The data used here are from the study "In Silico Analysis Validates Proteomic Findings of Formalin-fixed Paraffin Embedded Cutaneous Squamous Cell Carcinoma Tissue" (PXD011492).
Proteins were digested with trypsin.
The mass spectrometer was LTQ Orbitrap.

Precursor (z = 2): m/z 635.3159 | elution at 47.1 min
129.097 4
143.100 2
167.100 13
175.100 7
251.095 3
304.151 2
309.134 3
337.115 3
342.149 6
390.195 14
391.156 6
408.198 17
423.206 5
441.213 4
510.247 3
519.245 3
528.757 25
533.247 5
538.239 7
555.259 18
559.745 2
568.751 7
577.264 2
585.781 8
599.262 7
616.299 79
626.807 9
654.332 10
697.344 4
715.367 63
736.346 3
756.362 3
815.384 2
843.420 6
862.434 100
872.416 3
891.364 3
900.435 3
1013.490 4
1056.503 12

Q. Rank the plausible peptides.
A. VNH(+57.02)FVPEAGSR
Assignment confidence: probable, 90%

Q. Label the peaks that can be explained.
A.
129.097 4 unassigned
143.100 2 unassigned
167.100 13 unassigned
175.100 7 unassigned
251.095 3 unassigned
304.151 2 unassigned
309.134 3 unassigned
337.115 3 unassigned
342.149 6 unassigned
390.195 14 b3-18
391.156 6 unassigned
408.198 17 b3
423.206 5 y8-17^2
441.213 4 unassigned
510.247 3 unassigned
519.245 3 y5
528.757 25 y9^2
533.247 5 unassigned
538.239 7 b4-17
555.259 18 b4
559.745 2 unassigned
568.751 7 unassigned
577.264 2 y10-17^2
585.781 8 y10^2
599.262 7 y6-17
616.299 79 y6
626.807 9 parent-17^2
654.332 10 b5
697.344 4 y7-18
715.367 63 y7
736.346 3 unassigned
756.362 3 unassigned
815.384 2 unassigned
843.420 6 unassigned
862.434 100 y8
872.416 3 unassigned
891.364 3 unassigned
900.435 3 unassigned
1013.490 4 unassigned
1056.503 12 y9